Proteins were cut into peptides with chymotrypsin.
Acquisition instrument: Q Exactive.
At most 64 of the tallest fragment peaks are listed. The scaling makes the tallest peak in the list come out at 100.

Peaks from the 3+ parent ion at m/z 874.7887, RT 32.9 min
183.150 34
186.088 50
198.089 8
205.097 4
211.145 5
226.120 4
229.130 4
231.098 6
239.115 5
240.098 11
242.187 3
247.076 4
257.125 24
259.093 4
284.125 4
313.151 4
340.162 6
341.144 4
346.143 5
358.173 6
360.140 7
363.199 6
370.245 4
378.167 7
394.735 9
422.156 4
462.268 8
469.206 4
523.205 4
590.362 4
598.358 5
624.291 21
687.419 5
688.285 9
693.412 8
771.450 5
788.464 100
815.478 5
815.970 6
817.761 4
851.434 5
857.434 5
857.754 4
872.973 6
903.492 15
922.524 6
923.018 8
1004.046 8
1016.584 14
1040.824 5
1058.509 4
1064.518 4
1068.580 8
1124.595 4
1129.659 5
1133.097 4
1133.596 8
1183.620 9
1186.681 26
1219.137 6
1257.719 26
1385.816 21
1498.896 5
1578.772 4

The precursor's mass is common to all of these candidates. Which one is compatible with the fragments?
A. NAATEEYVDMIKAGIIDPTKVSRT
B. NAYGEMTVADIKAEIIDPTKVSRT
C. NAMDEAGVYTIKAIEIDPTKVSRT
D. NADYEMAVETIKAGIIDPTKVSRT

A, peptide NAATEEYVDMIKAGIIDPTKVSRT. Matches (b and y ions) = 23 for A, 10 for B, 9 for C and 15 for D.

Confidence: high, 99%
Explained peaks:
186.088,b2
229.130,a3
231.098,internal TE
239.115,b3-18
240.098,b3-17
242.187,internal IK
247.076,internal DM
257.125,b3
259.093,internal EE
340.162,b4-18
341.144,b4-17
346.143,internal VDM
358.173,b4
360.140,internal TEE
363.199,y3
370.245,internal IKAG
378.167,internal YVD
394.735,y7(2+)
422.156,internal EEY
462.268,y4
469.206,b5-18
523.205,internal TEEY
590.362,y5
693.412,y13(2+)
788.464,y7
815.478,y15(2+)
851.434,b16-18(2+)
903.492,y8
922.524,y17(2+)
923.018,y17(2+)+i
1004.046,y18(2+)
1016.584,y9
1068.580,y19(2+)
1129.659,y10
1133.097,y20(2+)
1133.596,y20(2+)+i
1183.620,y21(2+)
1186.681,y11
1219.137,y22(2+)
1257.719,y12
1385.816,y13
1498.896,y14